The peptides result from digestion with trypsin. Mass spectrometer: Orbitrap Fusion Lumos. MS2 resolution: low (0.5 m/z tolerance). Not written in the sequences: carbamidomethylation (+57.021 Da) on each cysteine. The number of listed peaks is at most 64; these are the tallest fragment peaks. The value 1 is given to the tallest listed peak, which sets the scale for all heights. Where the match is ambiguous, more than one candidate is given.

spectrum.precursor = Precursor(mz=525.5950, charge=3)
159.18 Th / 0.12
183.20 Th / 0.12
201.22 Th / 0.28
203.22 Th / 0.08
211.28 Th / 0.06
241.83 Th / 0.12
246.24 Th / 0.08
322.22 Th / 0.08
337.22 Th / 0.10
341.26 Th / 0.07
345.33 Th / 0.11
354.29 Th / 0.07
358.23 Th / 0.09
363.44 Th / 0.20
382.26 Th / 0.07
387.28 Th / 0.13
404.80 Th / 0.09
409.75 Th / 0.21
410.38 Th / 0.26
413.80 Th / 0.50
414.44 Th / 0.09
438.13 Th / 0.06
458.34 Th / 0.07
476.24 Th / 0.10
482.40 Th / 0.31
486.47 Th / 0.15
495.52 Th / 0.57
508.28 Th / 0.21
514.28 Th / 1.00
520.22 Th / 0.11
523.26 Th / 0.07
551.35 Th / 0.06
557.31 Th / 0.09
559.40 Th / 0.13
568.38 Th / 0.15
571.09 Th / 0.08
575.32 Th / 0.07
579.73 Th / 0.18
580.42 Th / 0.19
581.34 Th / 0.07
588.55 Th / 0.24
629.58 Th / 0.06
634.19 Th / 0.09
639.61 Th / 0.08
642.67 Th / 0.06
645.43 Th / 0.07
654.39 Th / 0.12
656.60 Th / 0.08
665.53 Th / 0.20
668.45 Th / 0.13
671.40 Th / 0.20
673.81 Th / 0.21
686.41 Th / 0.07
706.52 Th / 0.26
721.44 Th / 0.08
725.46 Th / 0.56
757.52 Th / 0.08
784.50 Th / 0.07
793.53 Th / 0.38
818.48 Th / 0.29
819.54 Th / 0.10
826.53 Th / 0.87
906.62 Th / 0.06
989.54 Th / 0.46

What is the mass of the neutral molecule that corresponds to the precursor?
1573.763 Da, calculated as (m/z − 1.00728) × 3.

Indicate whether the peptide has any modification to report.
No, none to report.

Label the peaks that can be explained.
imm(W) = 159.18, a2 = 201.22, y4^2+ = 241.83, y2 = 246.24, y3 = 345.33, y7-18^2+ = 354.29, y7^2+ = 363.44, b4-18 = 382.26, y8-18^2+ = 404.80, y8^2+ = 413.80, y4 = 482.40, y9-18^2+ = 486.47, y9^2+ = 495.52, b5-18 = 568.38, y10^2+ = 588.55, y11^2+ = 645.43, b12-18^2+ = 656.60, b12^2+ = 665.53, y6 = 668.45, y12^2+ = 673.81, a6 = 721.44, y7 = 725.46, y8 = 826.53, y9 = 989.54

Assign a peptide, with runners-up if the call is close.
EVGNWYTGSVHVAR
Estimated confidence: almost certain
Competing matches: none in contention

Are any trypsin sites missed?
Zero missed sites.

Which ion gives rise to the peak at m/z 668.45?
You are looking at y6 at m/z 668.45, which corresponds to the last 6 residues (SVHVAR), charge 1+.

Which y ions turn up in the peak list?
y2, y3, y4, y6, y7, y8, y9, y10, y11 and y12.

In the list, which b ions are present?
b12.